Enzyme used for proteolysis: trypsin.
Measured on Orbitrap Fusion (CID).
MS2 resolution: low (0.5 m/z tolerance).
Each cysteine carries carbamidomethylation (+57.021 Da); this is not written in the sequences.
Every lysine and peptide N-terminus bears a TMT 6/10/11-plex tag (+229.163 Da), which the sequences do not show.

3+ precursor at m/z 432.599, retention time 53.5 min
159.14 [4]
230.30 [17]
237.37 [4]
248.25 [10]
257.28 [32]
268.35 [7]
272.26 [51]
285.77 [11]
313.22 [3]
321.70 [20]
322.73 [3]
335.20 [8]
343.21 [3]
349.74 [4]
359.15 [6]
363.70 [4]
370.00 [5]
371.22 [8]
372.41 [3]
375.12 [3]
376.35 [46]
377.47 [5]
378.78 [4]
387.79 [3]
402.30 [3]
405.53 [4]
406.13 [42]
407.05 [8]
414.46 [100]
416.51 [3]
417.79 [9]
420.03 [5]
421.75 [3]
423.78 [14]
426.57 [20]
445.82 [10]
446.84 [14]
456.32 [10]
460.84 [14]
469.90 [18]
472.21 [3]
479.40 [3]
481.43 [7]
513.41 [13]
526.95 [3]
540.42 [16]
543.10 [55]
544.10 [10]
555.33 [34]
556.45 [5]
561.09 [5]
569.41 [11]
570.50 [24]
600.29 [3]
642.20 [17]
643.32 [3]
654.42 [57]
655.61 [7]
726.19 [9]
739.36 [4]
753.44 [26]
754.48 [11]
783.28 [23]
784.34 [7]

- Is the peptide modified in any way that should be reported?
  No modification to report.

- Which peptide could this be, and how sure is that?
  1. LIVVVHACR (confident)

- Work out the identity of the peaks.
  y_4^2+: 272.26
y_5^2+: 321.70
y_2: 335.20
b_1: 343.21
y_6^2+: 371.22
y_3: 406.13
y_3 13C: 407.05
precursor-18^3+: 426.57
b_6^2+: 445.82
b_2: 456.32
b_7^2+: 481.43
y_4: 543.10
y_4 13C: 544.10
b_3: 555.33
b_3 13C: 556.45
y_5: 642.20
y_5 13C: 643.32
b_4: 654.42
b_4 13C: 655.61
b_5: 753.44
b_5 13C: 754.48